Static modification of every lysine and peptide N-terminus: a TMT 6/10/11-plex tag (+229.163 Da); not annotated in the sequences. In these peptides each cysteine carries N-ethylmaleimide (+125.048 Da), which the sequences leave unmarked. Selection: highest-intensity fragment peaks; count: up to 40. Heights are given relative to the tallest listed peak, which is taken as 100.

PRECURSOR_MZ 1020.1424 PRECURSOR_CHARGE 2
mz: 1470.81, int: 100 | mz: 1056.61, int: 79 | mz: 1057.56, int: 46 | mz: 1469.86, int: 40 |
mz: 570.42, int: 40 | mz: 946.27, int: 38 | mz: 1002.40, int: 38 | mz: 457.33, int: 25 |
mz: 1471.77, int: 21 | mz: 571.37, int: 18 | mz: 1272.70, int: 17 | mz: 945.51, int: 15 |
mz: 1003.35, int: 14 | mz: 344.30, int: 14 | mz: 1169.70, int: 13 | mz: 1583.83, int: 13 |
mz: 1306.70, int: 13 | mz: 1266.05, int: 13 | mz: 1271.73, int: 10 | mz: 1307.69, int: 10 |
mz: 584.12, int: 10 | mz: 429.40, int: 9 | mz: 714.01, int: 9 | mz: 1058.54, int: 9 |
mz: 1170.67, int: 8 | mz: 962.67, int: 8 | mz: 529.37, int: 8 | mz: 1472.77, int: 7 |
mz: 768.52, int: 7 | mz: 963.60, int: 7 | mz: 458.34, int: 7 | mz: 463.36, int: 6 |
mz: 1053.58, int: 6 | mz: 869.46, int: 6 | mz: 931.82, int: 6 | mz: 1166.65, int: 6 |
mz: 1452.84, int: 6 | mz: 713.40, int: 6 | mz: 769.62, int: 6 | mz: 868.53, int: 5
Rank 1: NLLPTPIVSWLISK
Match confidence: 0.90
Modified residues: only the fixed ones
Theoretical neutral mass: 2038.2596 Da
Error: +5.2 ppm
Matched intensity: 29%
Backbone bonds with an ion: 6 of 13
Source protein: Flavin-containing monooxygenase 1 (Fmo1, P50285)
Fragment matches: 344.30 = b1; 429.40 = a2; 457.33 = b2; 458.34 = b2 M+1; 463.36 = y2; 570.42 = b3; 571.37 = b3 M+1; 768.52 = b5; 945.51 = y6-NH3; 962.67 = y6; 1271.73 = y9; 1452.84 = y11-NH3; 1469.86 = y11

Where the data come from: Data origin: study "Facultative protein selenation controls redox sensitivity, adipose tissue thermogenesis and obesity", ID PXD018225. Origin (species): Mus musculus. Cleavage enzyme: trypsin. Measured on LTQ Orbitrap Velos (CID). MS2 resolution: low (0.5 m/z tolerance).